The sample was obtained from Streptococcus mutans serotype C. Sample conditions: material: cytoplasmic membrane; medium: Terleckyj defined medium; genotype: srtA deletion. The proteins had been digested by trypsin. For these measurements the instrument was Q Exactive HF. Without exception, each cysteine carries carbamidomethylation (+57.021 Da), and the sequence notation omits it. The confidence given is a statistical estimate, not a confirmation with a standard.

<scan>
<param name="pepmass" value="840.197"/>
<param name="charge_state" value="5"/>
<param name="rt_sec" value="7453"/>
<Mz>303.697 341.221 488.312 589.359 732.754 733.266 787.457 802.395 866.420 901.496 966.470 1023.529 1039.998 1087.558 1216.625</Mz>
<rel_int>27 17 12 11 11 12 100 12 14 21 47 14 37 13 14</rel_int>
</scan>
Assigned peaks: 488.312 -> y4 | 589.359 -> y5 | 733.266 -> b6 | 787.457 -> y7 | 866.420 -> y14^2 | 901.496 -> y8 | 1087.558 -> y9 | 1216.625 -> y10
Putative IDs:
  LDMDEEIAYIKEQMGDNSAIAQEEEKEWNPTTVELK, low
Neutral mass: 4195.949 Da